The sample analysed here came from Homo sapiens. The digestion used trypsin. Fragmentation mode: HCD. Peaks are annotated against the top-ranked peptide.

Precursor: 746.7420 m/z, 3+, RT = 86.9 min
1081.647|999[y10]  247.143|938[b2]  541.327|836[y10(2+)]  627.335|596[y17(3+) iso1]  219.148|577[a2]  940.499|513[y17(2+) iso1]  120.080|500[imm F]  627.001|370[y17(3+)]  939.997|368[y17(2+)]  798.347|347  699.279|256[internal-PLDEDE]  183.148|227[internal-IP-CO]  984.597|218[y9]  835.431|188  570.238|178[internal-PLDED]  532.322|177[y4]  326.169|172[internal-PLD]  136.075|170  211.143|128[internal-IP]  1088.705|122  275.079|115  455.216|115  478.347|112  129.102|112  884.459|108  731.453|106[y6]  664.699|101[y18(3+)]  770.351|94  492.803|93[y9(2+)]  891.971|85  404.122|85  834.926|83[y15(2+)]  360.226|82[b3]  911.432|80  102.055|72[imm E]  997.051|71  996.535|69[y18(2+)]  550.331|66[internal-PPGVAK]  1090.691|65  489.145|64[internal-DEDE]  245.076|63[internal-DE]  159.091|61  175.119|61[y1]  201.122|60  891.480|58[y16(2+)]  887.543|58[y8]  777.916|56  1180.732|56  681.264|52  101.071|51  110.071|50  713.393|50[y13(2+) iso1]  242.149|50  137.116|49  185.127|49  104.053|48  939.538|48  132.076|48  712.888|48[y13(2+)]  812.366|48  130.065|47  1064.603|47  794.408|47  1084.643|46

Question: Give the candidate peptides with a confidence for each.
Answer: FVIPLDEDEVPPGVAKPLFR
Certainty: confident, 99%